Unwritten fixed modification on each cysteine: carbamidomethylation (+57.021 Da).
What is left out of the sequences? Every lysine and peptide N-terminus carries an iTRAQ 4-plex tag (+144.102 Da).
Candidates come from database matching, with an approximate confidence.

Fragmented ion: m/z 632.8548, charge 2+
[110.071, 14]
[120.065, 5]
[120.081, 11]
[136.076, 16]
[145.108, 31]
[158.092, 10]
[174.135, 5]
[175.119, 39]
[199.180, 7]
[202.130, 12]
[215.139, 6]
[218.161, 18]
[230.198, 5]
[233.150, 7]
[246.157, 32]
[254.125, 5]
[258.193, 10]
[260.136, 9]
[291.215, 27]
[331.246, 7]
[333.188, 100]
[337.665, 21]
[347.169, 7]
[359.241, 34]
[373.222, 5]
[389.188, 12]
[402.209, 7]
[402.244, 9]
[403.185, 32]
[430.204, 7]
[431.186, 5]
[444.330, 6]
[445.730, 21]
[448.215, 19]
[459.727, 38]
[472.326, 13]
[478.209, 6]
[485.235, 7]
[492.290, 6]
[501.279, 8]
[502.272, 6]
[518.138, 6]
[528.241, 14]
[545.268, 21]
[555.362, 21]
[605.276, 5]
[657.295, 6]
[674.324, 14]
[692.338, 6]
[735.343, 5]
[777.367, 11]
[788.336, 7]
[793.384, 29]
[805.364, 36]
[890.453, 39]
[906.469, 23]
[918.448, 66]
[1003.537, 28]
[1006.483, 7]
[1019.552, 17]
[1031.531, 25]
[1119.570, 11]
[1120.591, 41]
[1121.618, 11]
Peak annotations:
120.081	F immonium
145.108	tag ion
158.092	y1-NH3
175.119	y1
215.139	int IT
218.161	a1
246.157	b1
331.246	a2
333.188	y3
337.665	y6-H2O++
359.241	b2
430.204	y4-H2O
431.186	y4-NH3
444.330	a3
448.215	y4
472.326	b3
501.279	y9-H2O++
528.241	y5-NH3
545.268	y5
555.362	b4-H2O
674.324	y6-H2O
692.338	y6
793.384	y7
906.469	y8
1019.552	y9
Rank 1: TIITFPN[Deamidated]GTR 98%
Mods: deamidation on N7; Elemental formula: C54[13C]3H93N14[15N]O17; Calculated mass: 1263.6945 Da; Precursor error: +0.4 ppm; Intensity explained: 47%; Stretches of unproven order: G8-T9

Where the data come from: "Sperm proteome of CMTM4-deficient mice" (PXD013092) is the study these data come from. organism=Mus musculus. Recorded for this sample: material: sperm; itraq mix: Cmtm4 knockout and wild type. The peptides come from proteins digested with trypsin. Measurements were performed with Q Exactive as the instrument.